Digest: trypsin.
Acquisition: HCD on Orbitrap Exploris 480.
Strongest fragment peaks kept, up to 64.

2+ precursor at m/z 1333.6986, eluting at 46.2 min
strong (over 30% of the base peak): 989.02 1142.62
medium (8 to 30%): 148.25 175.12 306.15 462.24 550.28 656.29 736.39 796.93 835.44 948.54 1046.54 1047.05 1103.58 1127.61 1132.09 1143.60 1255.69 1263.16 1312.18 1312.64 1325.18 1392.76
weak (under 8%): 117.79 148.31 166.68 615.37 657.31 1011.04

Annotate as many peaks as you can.
175.12 y1
550.28 y4
736.39 y6
835.44 y7
948.54 y8
1142.62 y10
1255.69 y11
1392.76 y12
796.93 y14^2
989.02 y18^2
1046.54 y19^2
306.15 b3
462.24 b5
1325.18 p-NH3^2
1047.05 y19^2 iso1

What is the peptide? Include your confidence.
AAYVGIDPTADSLHIGHLVSVMMLR (confidence 99%)

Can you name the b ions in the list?
b3 and b5.